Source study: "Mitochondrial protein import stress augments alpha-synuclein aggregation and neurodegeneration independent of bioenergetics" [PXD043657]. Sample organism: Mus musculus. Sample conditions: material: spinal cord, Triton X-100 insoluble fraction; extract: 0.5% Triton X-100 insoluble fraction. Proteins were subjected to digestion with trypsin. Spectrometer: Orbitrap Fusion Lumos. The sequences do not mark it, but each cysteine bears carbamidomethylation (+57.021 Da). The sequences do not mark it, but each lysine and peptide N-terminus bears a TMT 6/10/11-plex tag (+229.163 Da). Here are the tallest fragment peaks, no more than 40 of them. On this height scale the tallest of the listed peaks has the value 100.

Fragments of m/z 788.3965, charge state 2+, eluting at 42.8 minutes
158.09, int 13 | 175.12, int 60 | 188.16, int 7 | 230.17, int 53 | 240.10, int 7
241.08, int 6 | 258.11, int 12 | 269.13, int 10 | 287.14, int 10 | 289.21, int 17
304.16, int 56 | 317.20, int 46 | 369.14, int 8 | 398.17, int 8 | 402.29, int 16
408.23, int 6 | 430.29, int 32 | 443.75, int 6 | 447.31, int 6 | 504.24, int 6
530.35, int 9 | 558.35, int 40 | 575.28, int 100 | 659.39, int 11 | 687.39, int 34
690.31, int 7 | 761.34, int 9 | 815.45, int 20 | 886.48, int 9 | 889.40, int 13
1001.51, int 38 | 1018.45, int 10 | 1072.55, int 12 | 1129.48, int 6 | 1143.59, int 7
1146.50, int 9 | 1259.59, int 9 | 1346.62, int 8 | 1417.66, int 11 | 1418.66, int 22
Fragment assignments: y1 +R 175.12, y2 +E 304.16, y4 +AE 504.24, y5 +A 575.28, y6 +D 690.31, y7 +A 761.34, y8 +Q 889.40, y9 +E 1018.45, y10 +Q 1146.50, y11 +L 1259.59, b1 +S 317.20, b2 +L 430.29, b3 +Q 558.35, b4 +E 687.39, b5 +Q 815.45, b6 +A 886.48, b7 +D 1001.51, b8 +A 1072.55, b9 +A 1143.59, y1-NH3 158.09, y2-NH3 287.14, y10-NH3 1129.48, a1 289.21, a2 402.29, a3 530.35, a4 659.39, int(QE-H2O) 240.10, int(QE) 258.11, cleaved tag 230.17
Top hit: SLQEQADAAEER, probability 99%
Modified residues: only the fixed ones; Chemical formula: C61[13C]4H107N18[15N]O26; Explained intensity: 87%; Bonds covered: 11 of 11; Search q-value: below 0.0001; From protein: Tropomyosin 1, alpha (Tpm1, E9Q455); Location: 16-27; Order not fixed by the main ion series: none